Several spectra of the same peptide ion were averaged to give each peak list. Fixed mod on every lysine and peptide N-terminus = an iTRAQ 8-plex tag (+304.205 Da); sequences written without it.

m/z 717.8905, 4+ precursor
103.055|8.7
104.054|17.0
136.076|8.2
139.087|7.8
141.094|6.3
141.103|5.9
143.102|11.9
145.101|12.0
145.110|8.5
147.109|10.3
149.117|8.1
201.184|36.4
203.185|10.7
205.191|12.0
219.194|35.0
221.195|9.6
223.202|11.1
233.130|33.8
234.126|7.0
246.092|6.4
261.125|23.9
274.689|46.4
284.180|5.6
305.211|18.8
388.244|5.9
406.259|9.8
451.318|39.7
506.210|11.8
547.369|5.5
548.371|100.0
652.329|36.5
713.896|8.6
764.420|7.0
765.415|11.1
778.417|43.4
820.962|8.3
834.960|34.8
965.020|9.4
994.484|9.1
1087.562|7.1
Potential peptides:
#1 TMDIGGDKELPYMNFPK, confident, 99%
Bonds covered: 11 of 16; From protein: Phosphoenolpyruvate-protein phosphotransferase (ptsI, P08839); Protein positions: 333-349; Organism: Escherichia coli; Residues whose order the peaks leave open: M2-D3, G5-D7, P11-Y12, M13-N14
Peak identities:
104.054 → imm. M
136.076 → imm. Y
233.130 → int. PY-CO
246.092 → int. MN
261.125 → int. PY
274.689 → y2^2
305.211 → intact tag
406.259 → b1
451.318 → y1
506.210 → int. PYMN
548.371 → y2
652.329 → b3
713.896 → b8^2
765.415 → b4
778.417 → b9^2
834.960 → b10^2
965.020 → b12^2
994.484 → b7
1087.562 → b14^2

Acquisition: The specimen is from Escherichia coli. Fragmentation: HCD.